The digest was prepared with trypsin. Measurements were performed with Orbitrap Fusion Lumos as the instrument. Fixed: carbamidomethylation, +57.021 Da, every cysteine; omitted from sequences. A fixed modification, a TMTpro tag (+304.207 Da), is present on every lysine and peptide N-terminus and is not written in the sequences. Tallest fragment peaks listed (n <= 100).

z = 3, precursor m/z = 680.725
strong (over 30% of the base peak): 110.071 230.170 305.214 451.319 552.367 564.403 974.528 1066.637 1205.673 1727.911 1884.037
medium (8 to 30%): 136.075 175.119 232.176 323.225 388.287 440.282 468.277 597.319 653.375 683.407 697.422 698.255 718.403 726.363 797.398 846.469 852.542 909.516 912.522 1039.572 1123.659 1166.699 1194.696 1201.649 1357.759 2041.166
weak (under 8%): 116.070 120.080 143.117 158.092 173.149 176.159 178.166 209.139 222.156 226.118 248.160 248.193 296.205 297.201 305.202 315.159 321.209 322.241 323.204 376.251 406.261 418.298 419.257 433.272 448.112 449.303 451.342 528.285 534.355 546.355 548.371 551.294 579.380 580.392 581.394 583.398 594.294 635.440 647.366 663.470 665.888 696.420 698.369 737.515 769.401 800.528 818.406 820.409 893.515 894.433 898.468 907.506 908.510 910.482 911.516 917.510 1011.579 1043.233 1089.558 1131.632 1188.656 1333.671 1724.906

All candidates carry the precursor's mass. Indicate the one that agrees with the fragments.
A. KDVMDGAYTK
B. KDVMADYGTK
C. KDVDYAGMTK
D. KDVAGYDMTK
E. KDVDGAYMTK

(E)
b and y ions matched in the spectrum: 5 for A, 6 for B, 9 for C, 7 for D and 13 for E.

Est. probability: 0.99
Interpreted peaks: 136.08 (imm(Y)), 305.21 (intact tag), 451.32 (y1), 534.36 (y2-H2O), 552.37 (y2), 683.41 (y3), 737.52 (b1), 846.47 (y4), 852.54 (b2), 917.51 (y5), 974.53 (y6), 1066.64 (b4), 1089.56 (y7), 1123.66 (b5), 1166.70 (a6), 1194.70 (b6), 1357.76 (b7)